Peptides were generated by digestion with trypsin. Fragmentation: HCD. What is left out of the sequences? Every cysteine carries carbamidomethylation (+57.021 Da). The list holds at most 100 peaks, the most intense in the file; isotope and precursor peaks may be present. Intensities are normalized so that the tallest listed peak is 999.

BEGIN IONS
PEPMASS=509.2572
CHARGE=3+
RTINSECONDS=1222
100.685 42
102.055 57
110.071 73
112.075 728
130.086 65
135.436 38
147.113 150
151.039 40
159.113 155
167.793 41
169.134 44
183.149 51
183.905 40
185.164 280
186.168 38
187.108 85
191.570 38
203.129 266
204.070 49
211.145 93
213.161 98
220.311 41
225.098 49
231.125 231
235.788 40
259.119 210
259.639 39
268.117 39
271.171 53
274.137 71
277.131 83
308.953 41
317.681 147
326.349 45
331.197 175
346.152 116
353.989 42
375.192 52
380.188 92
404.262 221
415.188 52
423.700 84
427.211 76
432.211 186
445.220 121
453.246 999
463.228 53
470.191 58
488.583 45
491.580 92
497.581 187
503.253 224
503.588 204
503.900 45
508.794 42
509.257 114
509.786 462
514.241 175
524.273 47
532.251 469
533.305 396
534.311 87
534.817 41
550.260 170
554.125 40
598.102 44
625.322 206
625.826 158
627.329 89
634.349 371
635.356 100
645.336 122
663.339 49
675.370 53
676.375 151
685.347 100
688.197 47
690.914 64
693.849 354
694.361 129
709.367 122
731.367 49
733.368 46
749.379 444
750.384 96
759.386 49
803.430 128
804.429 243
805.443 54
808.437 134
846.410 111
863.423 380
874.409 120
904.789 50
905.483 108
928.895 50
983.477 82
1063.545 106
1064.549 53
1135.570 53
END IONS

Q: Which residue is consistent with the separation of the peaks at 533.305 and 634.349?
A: The spacing comes out at 101.044. That corresponds to threonine (T), residue mass 101.048.

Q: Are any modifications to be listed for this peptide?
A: Yes. Mods: acetylation on the N-terminus.

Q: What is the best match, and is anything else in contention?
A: [Acetyl]-PHSVSLNDTETRK [0.99]

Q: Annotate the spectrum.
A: 147.113 is y1 | 404.262 is y3 | 533.305 is y4 | 634.349 is y5 | 317.681 is y5(2+) | 749.379 is y6 | 375.192 is y6(2+) | 863.423 is y7 | 432.211 is y7(2+) | 1063.545 is y9 | 625.322 is y11(2+) | 693.849 is y12(2+) | 277.131 is b2 | 463.228 is b4 | 550.260 is b5 | 663.339 is b6 | 130.086 is y1-NH3 | 731.367 is y6-H2O | 846.410 is y7-NH3 | 423.700 is y7-NH3(2+) | 685.347 is y12-NH3(2+) | 259.119 is b2-H2O | 346.152 is b3-H2O | 445.220 is b4-H2O | 532.251 is b5-H2O | 645.336 is b6-H2O | 759.386 is b7-H2O | 380.188 is b7-H2O(2+) | 874.409 is b8-H2O | 112.075 is a1 | 635.356 is a6 | 503.253 is p-H2O(3+) | 509.257 is p(3+) | 159.113 is int. SV-CO | 187.108 is int. SV | 225.098 is int. HS | 102.055 is immonium E | 110.071 is immonium H | 503.588 is p-H2O(3+)+i | 534.311 is y4+i | 625.826 is y11(2+)+i | 750.384 is y6+i | 1064.549 is y9+i

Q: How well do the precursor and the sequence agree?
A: By calculation the m/z is 509.2584, which means an error of -2.3 ppm.

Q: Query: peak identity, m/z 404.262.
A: Peak m/z 404.262 -> y3: the last 3 residues (TRK), charge 1+.